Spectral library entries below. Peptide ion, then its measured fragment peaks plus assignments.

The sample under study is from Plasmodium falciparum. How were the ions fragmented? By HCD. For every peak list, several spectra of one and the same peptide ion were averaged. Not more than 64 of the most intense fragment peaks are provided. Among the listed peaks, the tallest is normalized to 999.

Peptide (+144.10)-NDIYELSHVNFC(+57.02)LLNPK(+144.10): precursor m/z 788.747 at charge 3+
mass=136.075;height=63 <imm(Y)>
mass=145.107;height=54 <tag ion>
mass=173.526;height=68
mass=213.086;height=87
mass=230.219;height=38
mass=262.118;height=41 <int. NF>
mass=270.934;height=38
mass=289.209;height=38
mass=291.215;height=172 <y1>
mass=292.176;height=40
mass=341.770;height=38
mass=363.709;height=47
mass=370.254;height=53 <y2-18>
mass=374.179;height=184 <b2>
mass=386.263;height=125
mass=388.268;height=999 <y2>
mass=388.634;height=38
mass=389.020;height=37
mass=392.876;height=38
mass=405.259;height=40
mass=422.147;height=41 <int. NFC(+57.02)>
mass=424.055;height=41
mass=424.362;height=51
mass=424.396;height=41
mass=486.259;height=42
mass=487.263;height=140 <b3>
mass=489.281;height=48
mass=502.311;height=87 <y3>
mass=508.117;height=39
mass=535.772;height=50
mass=544.778;height=101
mass=550.268;height=67 <b8-17^2>
mass=558.774;height=72 <b8^2>
mass=559.331;height=164
mass=568.288;height=123
mass=608.306;height=48 <b9^2>
mass=615.394;height=53 <y4>
mass=628.147;height=43
mass=637.306;height=99
mass=642.369;height=103
mass=650.327;height=79 <b4>
mass=655.323;height=54
mass=665.830;height=58
mass=706.370;height=56
mass=779.368;height=155 <b5>
mass=793.094;height=56
mass=794.727;height=37
mass=795.881;height=38
mass=803.248;height=40
mass=859.409;height=68
mass=892.450;height=114 <b6>
mass=961.478;height=85 <b7-18>
mass=974.438;height=119
mass=979.492;height=63 <b7>
mass=1065.373;height=43
mass=1079.687;height=38
mass=1098.780;height=41
mass=1244.229;height=40
mass=1477.226;height=39
mass=1552.638;height=40
mass=1571.469;height=38
mass=1716.595;height=53
mass=1751.477;height=39
mass=1813.578;height=41
Confidence: confident, 99%

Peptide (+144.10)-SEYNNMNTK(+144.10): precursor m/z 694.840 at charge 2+
mass=145.108;height=176 <tag ion>
mass=173.516;height=111
mass=204.145;height=65 <a1>
mass=232.140;height=103 <b1>
mass=246.191;height=55
mass=291.214;height=582 <y1>
mass=292.103;height=98
mass=333.188;height=116 <a2>
mass=348.234;height=71
mass=349.124;height=137
mass=361.184;height=258 <b2>
mass=374.251;height=62 <y2-18>
mass=388.226;height=47
mass=392.262;height=620 <y2>
mass=403.173;height=58
mass=405.258;height=56
mass=406.205;height=50
mass=448.195;height=55
mass=476.295;height=69
mass=484.212;height=47
mass=489.277;height=88 <y3-17>
mass=491.237;height=48
mass=496.250;height=190 <a3>
mass=506.305;height=555 <y3>
mass=524.246;height=362 <b3>
mass=529.661;height=47
mass=541.271;height=56
mass=592.817;height=62
mass=595.231;height=67
mass=598.277;height=48
mass=610.293;height=54 <a4>
mass=616.354;height=106
mass=620.321;height=48 <y4-17>
mass=624.364;height=71
mass=637.348;height=393 <y4>
mass=638.289;height=404 <b4>
mass=641.340;height=153
mass=642.334;height=181
mass=654.337;height=49
mass=655.322;height=121
mass=662.848;height=102
mass=663.823;height=104
mass=672.329;height=56
mass=674.336;height=129
mass=676.828;height=79
mass=677.320;height=158
mass=680.350;height=112
mass=684.834;height=72
mass=685.329;height=93
mass=685.831;height=483 <precursor-18^2>
mass=686.325;height=999 <precursor-17^2>
mass=724.338;height=51 <a5>
mass=734.362;height=73 <y5-17>
mass=751.387;height=336 <y5>
mass=752.329;height=236 <b5>
mass=848.406;height=138 <y6-17>
mass=862.459;height=73
mass=865.432;height=397 <y6>
mass=883.368;height=145 <b6>
mass=980.390;height=48 <b7-17>
mass=997.411;height=102 <b7>
mass=1028.488;height=238 <y7>
mass=1227.547;height=54
mass=1244.569;height=139
Confidence: confident, 99%